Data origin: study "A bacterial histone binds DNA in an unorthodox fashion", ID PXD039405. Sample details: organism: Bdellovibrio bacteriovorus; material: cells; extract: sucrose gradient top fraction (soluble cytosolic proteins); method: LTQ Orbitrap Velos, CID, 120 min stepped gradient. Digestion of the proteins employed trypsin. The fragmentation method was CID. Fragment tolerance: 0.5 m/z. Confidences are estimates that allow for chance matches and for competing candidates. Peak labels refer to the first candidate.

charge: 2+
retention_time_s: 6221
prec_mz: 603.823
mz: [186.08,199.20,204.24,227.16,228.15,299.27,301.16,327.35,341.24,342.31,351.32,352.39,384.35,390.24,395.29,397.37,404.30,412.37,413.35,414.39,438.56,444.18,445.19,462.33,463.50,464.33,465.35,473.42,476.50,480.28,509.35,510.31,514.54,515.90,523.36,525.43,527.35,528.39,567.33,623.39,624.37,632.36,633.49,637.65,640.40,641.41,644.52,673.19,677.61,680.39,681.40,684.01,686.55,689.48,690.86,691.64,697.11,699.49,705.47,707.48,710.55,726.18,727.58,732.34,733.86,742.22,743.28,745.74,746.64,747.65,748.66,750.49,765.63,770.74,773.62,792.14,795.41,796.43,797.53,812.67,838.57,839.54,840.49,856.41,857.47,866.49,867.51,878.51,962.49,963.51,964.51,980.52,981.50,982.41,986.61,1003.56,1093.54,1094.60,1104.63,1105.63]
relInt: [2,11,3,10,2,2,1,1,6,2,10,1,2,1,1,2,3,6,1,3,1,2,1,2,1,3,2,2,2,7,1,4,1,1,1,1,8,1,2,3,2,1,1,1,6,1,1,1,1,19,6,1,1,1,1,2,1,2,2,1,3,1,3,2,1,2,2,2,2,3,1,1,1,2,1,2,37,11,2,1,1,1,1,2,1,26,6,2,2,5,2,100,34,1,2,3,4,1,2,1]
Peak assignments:
* 204.24 = y2 +GK
* 351.32 = y3 +F
* 480.28 = y4 +E
* 680.39 = y6 +IS
* 795.41 = y7 +D
* 866.49 = y8 +A
* 980.52 = y9 +N
* 1093.54 = y10 +L
* 227.16 = b2 +LL
* 341.24 = b3 +N
* 412.37 = b4 +A
* 527.35 = b5 +D
* 640.40 = b6 +I
* 856.41 = b8 +SE
* 1003.56 = b9 +F
* 186.08 = y2-H2O
* 963.51 = y9-NH3
* 510.31 = b5-NH3
* 623.39 = b6-NH3
* 710.55 = b7-NH3
* 199.20 = a2
* 384.35 = a4
* 699.49 = a7
* 352.39 = y3 M+1
* 413.35 = b4 M+1
* 528.39 = b5 M+1
* 624.37 = b6-NH3 M+1
* 641.41 = b6 M+1
* 681.40 = y6 M+1
* 796.43 = y7 M+1
* 857.47 = b8 M+1
* 867.51 = y8 M+1
* 964.51 = y9-NH3 M+1
* 981.50 = y9 M+1
* 1094.60 = y10 M+1
Putative peptide: LLNADISEFGK
Certainty: confident, 99%
Modified residues: none; Formula: C54H87N13O18; Monoisotopic mass: 1205.6292 Da; Matched intensity: 76%; Backbone bonds with an ion: 9 of 10; Organism: Bdellovibrio bacteriovorus; Neutral mass: 1205.631 Da